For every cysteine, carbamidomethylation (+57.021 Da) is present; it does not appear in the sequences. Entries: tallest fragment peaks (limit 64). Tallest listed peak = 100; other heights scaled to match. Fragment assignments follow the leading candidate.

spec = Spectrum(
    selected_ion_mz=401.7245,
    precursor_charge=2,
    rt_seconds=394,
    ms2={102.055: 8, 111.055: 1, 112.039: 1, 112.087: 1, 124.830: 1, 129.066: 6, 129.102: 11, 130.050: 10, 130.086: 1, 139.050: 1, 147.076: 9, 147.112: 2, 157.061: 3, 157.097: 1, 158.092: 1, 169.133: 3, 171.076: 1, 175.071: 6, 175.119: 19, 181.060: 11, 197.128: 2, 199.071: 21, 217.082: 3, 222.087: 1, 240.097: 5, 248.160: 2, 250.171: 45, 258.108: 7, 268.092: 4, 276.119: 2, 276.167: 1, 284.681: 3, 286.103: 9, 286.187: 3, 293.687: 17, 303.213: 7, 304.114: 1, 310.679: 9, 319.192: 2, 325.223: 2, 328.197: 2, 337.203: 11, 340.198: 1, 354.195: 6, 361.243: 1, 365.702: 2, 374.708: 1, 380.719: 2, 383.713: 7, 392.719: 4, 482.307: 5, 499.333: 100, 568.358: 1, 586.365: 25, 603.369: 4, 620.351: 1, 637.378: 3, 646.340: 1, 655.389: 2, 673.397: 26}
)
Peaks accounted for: y4 (499.333) | y4(2+) (250.171) | y6 (673.397) | y5 (586.365) | b2-18 (199.071) | y1 (175.119) | y5(2+) (293.687) | y6(2+) (337.203) | b1 (130.050) | b3-18 (286.103) | internal SS-28 (147.076) | a1 (102.055) | y2 (303.213) | internal SS (175.071) | y4-17 (482.307) | p-18(2+) (392.719) | internal SS-18 (157.061) | internal PV-28 (169.133) | b2 (217.082) | y2-17 (286.187) | y5-18(2+) (284.681) | y6-18(2+) (328.197) | a3 (276.119) | internal PV (197.128) | y6-18 (655.389) | internal PVK (325.223) | b3 (304.114) | y5-18 (568.358) | imm(R-17) (112.087) | y1-17 (158.092)
Peptide candidates:
#1 [Acetyl]-SSSPVKR (confidence 0.98)
Calculated mass: 801.4345 Da | Share of listed intensity explained: 78% | Bond coverage: 5 of 6 | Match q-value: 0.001 | Residues the ladder does not order: P4-V5

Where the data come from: The biological source of the sample is Homo sapiens. Experimental condition: material: right atrium biopsy; clinical group: mitral valve regurgitation; fraction: 8. Proteins were digested with trypsin. The measurements used Q Exactive as the mass spectrometer and HCD for fragmentation.